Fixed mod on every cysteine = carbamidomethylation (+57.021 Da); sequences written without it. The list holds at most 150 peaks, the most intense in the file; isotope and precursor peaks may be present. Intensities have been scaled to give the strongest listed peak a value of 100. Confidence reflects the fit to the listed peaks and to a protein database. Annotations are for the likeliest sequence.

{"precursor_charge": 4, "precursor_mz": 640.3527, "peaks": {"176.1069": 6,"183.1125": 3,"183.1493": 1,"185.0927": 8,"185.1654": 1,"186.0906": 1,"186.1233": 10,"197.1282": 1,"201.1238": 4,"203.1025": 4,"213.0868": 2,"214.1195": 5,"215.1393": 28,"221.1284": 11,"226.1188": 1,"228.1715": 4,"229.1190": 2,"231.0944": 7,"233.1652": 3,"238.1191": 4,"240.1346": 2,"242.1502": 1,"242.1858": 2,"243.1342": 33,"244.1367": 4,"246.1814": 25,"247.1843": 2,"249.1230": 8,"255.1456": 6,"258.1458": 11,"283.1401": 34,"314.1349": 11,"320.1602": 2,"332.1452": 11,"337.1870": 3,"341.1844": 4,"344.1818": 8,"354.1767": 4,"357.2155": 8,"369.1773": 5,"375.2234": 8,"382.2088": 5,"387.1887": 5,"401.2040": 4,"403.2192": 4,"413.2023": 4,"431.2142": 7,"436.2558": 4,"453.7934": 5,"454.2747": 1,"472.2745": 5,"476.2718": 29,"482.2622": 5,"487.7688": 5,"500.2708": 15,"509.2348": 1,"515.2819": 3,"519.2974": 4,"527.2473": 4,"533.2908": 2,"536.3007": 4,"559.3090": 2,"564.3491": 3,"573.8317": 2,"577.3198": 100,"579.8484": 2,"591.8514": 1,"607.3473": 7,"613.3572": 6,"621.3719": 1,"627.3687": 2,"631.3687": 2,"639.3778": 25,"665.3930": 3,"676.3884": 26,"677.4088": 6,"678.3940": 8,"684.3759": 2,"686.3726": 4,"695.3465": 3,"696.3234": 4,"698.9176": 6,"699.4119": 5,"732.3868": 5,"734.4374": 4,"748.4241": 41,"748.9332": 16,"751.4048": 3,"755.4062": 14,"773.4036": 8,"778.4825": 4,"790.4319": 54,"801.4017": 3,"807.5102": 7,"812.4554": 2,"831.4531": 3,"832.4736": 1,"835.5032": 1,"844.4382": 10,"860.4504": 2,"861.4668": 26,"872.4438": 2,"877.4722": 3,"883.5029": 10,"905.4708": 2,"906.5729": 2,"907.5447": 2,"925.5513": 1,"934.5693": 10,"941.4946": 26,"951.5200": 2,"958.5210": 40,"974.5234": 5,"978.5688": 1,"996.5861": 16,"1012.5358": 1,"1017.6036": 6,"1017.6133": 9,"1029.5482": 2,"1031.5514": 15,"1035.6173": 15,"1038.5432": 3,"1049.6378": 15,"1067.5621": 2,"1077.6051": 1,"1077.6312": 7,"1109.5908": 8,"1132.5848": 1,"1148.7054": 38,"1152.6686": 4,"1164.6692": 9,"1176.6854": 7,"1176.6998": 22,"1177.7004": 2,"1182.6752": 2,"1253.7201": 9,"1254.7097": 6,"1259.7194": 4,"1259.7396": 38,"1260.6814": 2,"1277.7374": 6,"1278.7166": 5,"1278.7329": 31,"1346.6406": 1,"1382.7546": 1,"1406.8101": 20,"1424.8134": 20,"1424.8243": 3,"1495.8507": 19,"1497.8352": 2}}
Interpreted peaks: nothing assigned
Proposed sequence: no peptide assigned
Observed mass: 2557.382 Da

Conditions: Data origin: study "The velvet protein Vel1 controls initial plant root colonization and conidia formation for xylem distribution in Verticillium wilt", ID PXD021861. Sampled organism(s): Verticillium dahliae JR2. Proteins were cut into peptides with trypsin. MS/MS acquired on Q Exactive HF. Peaks come from MaxQuant's processed lists, in which most multiply charged fragments are given as 1+.